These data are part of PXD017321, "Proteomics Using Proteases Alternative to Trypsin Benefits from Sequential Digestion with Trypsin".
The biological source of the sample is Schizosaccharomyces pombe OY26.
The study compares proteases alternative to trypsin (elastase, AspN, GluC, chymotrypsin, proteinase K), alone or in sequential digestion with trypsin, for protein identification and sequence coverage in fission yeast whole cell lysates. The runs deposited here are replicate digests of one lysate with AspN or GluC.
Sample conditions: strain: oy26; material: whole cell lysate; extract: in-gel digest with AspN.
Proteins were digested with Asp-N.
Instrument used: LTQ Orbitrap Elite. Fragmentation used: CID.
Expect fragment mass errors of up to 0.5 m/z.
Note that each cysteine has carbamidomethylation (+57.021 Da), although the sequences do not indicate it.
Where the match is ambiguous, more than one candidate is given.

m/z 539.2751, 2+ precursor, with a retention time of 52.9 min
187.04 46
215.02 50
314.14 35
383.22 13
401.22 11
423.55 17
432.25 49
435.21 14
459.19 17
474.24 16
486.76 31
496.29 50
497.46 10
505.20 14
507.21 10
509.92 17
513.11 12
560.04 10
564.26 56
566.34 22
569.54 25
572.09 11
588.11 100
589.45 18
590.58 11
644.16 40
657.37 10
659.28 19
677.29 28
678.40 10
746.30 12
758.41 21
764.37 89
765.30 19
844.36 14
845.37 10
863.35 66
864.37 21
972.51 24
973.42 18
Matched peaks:
y4 435.21
y5 564.26
y6 677.29
y7 764.37
y8 863.35
y8 2+ 432.25
b2 215.02
b3 314.14
b4 401.22
b8 844.36
b9 972.51
b9 2+ 486.76
y6-H2O 659.28
y7-H2O 746.30
b4-H2O 383.22
b5-H2O 496.29
a2 187.04
b5-H2O 13C 497.46
y6 13C 678.40
y7 13C 765.30
y8 13C 864.37
b9 13C 973.42
Shortlist:
  DVVSIENSKS (prob. 0.99)
Modifications: none
Explained intensity: 64%
Cleavages seen: 7 of 9
From protein: Probable 5-methyltetrahydropteroyltriglutamate--homocysteine methyltransferase (met26, Q9UT19)
Residues whose order the peaks leave open: D1-V2, N7-S8